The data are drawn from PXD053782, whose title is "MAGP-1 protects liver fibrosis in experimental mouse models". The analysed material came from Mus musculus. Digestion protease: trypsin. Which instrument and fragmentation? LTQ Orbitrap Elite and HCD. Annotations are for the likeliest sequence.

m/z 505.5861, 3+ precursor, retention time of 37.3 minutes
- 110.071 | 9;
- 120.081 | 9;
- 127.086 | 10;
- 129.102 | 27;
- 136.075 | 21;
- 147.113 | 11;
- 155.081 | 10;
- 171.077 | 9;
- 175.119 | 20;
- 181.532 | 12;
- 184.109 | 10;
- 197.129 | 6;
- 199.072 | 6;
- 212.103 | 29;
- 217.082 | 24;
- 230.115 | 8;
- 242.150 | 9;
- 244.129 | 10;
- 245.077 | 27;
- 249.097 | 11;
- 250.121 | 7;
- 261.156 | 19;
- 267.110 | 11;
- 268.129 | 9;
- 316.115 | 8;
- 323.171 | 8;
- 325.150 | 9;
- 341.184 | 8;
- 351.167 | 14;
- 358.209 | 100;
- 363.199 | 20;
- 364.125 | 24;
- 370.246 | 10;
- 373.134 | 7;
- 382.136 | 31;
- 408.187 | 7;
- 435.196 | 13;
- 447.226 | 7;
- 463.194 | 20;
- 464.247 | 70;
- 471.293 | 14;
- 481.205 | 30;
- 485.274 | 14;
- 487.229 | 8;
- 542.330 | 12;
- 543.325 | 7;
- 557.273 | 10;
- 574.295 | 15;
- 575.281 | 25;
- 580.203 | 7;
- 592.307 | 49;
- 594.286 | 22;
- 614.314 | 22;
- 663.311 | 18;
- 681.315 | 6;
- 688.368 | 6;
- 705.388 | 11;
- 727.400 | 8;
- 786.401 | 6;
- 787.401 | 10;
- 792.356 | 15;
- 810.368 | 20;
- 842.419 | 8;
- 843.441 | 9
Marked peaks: 175.119 -> y1 +R | 363.199 -> y3 +ST | 464.247 -> y4 +T | 592.307 -> y5 +Q | 705.388 -> y6 +L | 267.110 -> b2 +EH | 382.136 -> b3 +D | 481.205 -> b4 +V | 594.286 -> b5 +L | 681.315 -> b6 +S | 810.368 -> b7 +E | 447.226 -> y4-NH3 | 574.295 -> y5-H2O | 575.281 -> y5-NH3 | 688.368 -> y6-NH3 | 249.097 -> b2-H2O | 364.125 -> b3-H2O | 463.194 -> b4-H2O | 663.311 -> b6-H2O | 792.356 -> b7-H2O | 199.072 -> internal SE-H2O | 212.103 -> internal QT-H2O | 217.082 -> internal SE | 230.115 -> internal QT | 242.150 -> internal LQ | 110.071 -> H immonium
Candidates:
- EHDVLSELQTSTR (near certain, 99%)
Chemical formula: C62H103N19O25 | Calculated mass: 1513.7372 Da | Precursor error: -0.5 ppm | Matched intensity: 50% | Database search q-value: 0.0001 | From protein: Protein mono-ADP-ribosyltransferase PARP9 (Parp9, Q8CAS9) | Location: 566-578 | Organism: Mus musculus | Neutral mass: 1513.736 Da
Looks chimeric with: KLQDEIDEALPNK [z=3] - 147.113 -> y1 | 261.156 -> y2 | 358.209 -> y3 | 370.246 -> b3 | 471.293 -> y4 | 485.274 -> b4 | 542.330 -> y5 | 614.314 -> b5 | 727.400 -> b6 | 786.401 -> y7